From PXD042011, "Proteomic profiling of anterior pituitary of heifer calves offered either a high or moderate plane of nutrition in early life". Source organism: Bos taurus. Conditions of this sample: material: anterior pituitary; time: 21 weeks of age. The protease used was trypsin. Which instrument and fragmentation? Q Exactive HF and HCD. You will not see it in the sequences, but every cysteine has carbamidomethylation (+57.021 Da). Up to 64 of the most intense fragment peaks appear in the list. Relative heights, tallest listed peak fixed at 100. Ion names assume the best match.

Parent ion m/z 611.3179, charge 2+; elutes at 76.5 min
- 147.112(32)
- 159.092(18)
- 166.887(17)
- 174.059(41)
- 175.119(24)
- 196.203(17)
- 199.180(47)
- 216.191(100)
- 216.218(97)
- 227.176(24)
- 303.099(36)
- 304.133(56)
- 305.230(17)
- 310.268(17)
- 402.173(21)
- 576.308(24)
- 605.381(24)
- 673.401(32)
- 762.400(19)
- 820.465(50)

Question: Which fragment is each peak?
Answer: [(147.112, "y1 +K"), (673.401, "y5"), (820.465, "y6 +F"), (174.059, "b1 +(+42.01)-M"), (303.099, "b2 +E"), (402.173, "b3 +V")]

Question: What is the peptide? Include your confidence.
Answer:
#1 (+42.01)-MEVFQELRK, very high, 99%

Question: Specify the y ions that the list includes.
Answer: y1, y5 and y6.

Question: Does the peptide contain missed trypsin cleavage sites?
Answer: The count is 1, after R8.

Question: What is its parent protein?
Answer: Chromosome alignment-maintaining phosphoprotein 1 (CHAMP1, A0AAA9T9D3), residues 97 to 105; the same sequence is also encoded elsewhere (other genes: 1).